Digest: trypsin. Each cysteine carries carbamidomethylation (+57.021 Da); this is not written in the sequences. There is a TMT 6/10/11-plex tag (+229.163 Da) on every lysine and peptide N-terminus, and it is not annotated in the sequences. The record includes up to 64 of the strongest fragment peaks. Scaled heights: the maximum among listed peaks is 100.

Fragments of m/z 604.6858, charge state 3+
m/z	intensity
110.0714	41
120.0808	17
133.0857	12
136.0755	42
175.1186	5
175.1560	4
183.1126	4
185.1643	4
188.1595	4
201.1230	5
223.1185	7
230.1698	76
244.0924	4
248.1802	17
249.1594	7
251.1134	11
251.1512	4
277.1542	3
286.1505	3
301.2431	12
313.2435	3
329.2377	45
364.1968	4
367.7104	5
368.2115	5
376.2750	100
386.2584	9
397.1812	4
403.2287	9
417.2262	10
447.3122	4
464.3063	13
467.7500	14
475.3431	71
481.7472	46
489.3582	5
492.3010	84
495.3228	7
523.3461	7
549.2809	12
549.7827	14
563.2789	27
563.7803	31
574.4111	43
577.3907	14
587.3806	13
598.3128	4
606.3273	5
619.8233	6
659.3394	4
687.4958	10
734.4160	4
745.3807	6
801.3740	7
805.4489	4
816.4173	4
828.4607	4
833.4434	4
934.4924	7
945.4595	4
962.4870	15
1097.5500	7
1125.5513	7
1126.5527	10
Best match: RDGGFAEYIVVK
Confidence: 99%
Other candidates: n/a
PTMs: only the fixed ones | Elemental formula: C78[13C]8H136N18[15N]2O22 | Calculated mass: 1811.0347 Da | Precursor mass error: +0.5 ppm | Explained intensity: 56% | Cleavages seen: 7 of 11 | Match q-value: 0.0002 | Neutral mass: 1811.036 Da | Order not shown by the fragments: R1-D2, G3-A6
Peak assignments:
110.0714	41	?
120.0808	17	immonium F
133.0857	12	?
136.0755	42	immonium Y
175.1186	5	?
175.1560	4	?
183.1126	4	?
185.1643	4	?
188.1595	4	?
201.1230	5	?
223.1185	7	?
230.1698	76	intact tag
244.0924	4	?
248.1802	17	?
249.1594	7	internal-YI-CO
251.1134	11	?
251.1512	4	b2++
277.1542	3	internal-YI
286.1505	3	?
301.2431	12	?
313.2435	3	?
329.2377	45	?
364.1968	4	?
367.7104	5	?
368.2115	5	?
376.2750	100	y1
386.2584	9	?
397.1812	4	?
403.2287	9	?
417.2262	10	b6++
447.3122	4	?
464.3063	13	?
467.7500	14	?
475.3431	71	y2
481.7472	46	b7++
489.3582	5	?
492.3010	84	?
495.3228	7	?
523.3461	7	?
549.2809	12	?
549.7827	14	?
563.2789	27	b8++
563.7803	31	b8++ M+1
574.4111	43	y3
577.3907	14	?
587.3806	13	?
598.3128	4	b4-NH3
606.3273	5	?
619.8233	6	b9++
659.3394	4	?
687.4958	10	y4
734.4160	4	?
745.3807	6	b5-NH3
801.3740	7	?
805.4489	4	a6
816.4173	4	b6-NH3
828.4607	4	?
833.4434	4	b6
934.4924	7	a7
945.4595	4	b7-NH3
962.4870	15	b7
1097.5500	7	a8
1125.5513	7	b8
1126.5527	10	?